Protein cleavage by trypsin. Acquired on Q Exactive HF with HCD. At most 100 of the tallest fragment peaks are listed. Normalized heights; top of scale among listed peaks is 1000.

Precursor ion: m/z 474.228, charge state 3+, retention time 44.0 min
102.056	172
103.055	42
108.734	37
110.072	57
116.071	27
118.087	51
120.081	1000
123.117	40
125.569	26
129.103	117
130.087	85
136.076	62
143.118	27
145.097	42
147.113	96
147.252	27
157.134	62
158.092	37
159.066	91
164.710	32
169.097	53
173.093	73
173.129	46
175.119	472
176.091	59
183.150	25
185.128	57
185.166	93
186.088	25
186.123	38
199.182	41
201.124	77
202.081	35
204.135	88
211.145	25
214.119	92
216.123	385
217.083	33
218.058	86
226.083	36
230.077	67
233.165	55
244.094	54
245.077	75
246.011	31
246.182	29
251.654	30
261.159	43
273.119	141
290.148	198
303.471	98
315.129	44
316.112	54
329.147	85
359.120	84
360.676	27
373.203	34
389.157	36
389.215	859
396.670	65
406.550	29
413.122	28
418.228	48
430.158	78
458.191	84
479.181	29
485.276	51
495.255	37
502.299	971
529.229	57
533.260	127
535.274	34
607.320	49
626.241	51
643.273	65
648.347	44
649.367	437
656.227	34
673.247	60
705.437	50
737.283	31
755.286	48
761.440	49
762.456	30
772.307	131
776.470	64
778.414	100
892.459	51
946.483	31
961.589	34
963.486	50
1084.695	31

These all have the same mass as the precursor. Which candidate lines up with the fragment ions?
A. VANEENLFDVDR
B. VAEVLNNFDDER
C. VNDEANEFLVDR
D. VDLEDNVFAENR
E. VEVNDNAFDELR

C. Series b and y, matched ions: 3 for A, 1 for B, 15 for C, 1 for D and 1 for E.

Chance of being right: 99%
Fragment matches: 120.081 F immonium | 502.299 y4 | 389.215 y3 | 175.119 y1 | 649.367 y5 | 290.148 y2 | 102.056 E immonium | 273.119 y2-17 | 772.307 b7 | 778.414 y6 | 214.119 b2 | 329.147 b3 | 458.191 b4 | 359.120 int(NDE) | 430.158 int(NDEA) | 245.077 int(DE) | 230.077 int(ND) | 643.273 b6 | 529.229 b5 | 233.165 int(FL-28) | 316.112 int(DEA) | 244.094 int(NE) | 892.459 y7 | 626.241 b6-17 | 485.276 y4-17 | 963.486 y8 | 755.286 b7-17 | 315.129 int(EAN) | 261.159 int(FL) | 186.123 a2 | 158.092 y1-17 | 226.083 int(NE-18) | 202.081 int(ND-28) | 217.083 int(DE-28) | 251.654 y4(2+) | 186.088 int(AN)